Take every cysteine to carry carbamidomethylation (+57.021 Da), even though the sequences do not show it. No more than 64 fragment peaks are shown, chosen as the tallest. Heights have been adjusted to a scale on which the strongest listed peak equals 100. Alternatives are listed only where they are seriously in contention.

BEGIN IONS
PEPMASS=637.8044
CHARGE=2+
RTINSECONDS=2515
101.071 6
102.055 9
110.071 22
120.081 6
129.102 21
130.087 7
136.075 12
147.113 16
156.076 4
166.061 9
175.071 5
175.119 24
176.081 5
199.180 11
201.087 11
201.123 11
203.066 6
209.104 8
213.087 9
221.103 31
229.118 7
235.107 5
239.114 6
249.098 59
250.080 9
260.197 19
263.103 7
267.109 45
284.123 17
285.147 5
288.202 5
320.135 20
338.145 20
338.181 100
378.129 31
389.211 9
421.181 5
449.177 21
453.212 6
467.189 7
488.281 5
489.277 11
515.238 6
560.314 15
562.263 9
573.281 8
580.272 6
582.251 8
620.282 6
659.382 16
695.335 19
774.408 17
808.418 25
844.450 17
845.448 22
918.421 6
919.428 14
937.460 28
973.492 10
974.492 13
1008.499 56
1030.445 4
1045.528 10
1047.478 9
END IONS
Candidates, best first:
1. EHAELIEDYR: confident, 99%
Formula: C55H83N15O20
Precursor mass error: +0.3 ppm
Source protein: Histone-lysine N-methyltransferase 2C (KMT2C, Q8NEZ4)
Measured neutral mass: 1273.594 Da
Order taken from the database: none
Marked peaks: y1 at 175.119; y2 at 338.181; y3 at 453.212; y4 at 582.251; y5 at 695.335; y6 at 808.418; y7 at 937.460; y8 at 1008.499; y9²⁺ at 573.281; b2 at 267.109; b3 at 338.145; b4 at 467.189; b5 at 580.272; b2-H2O at 249.098; b3-H2O at 320.135; b4-H2O at 449.177; b5-H2O at 562.263; a1 at 102.055; a2 at 239.114; int AE at 201.087; int HA at 209.104; imm H at 110.071; imm Y at 136.075
Another precursor seems to contribute: ETAEADVASLNR, charge 2, m/z 638.31; its peaks: y4 at 489.277; y5 at 560.314; y6 at 659.382; y7 at 774.408; y8 at 845.448; y9 at 974.492; y10 at 1045.528

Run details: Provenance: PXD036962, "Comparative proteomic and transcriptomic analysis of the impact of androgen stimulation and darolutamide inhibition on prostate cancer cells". Origin (species): Homo sapiens. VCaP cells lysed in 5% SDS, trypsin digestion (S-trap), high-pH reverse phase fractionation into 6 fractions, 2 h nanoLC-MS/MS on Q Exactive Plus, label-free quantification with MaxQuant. Recorded for this sample: strain: VCaP; material: prostate cancer cell line. Protein digestion was performed with trypsin. Instrument: Q Exactive Plus, HCD.